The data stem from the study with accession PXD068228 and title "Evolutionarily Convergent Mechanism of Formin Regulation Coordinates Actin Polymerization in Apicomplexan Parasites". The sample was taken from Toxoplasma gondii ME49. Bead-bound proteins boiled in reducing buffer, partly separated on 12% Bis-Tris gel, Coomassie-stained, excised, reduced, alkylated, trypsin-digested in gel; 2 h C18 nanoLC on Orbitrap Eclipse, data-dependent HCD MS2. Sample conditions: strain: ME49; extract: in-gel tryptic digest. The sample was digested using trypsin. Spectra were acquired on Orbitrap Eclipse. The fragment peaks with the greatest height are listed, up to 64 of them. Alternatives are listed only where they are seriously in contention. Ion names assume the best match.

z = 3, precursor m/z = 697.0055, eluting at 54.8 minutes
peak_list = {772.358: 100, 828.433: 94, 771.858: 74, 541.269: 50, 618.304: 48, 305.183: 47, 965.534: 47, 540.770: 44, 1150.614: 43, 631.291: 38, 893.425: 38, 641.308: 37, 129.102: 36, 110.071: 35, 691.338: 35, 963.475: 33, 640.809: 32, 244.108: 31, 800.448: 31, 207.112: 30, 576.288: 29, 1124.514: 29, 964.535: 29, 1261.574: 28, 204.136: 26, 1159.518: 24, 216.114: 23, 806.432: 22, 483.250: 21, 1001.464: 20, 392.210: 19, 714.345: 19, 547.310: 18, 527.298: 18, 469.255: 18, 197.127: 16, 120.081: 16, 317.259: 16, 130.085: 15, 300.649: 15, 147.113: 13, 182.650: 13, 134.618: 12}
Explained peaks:
147.113	y1
204.136	y2
305.183	y3
547.310	y5
1124.514	y10
1261.574	y11
631.291	y11++
618.304	b5
828.433	b7
483.250	b8++
540.770	b9++
576.288	b10++
640.809	b11++
714.345	b12++
771.858	b13++
129.102	y1-H2O
130.085	y1-NH3
300.649	b5-H2O++
800.448	a7
691.338	precursor-NH3+++
110.071	imm(H)
120.081	imm(F)
541.269	b9++ isotope
641.308	b11++ isotope
772.358	b13++ isotope
Peptide call: RTVTC[+57.0215]PLHDAEFDLETGK, very strong
Calculated mass: 2087.9946 Da
Share of listed intensity explained: 67%
Bonds covered: 11 of 17
Order not shown by the fragments: R1-C5, P6-L7, L14-E15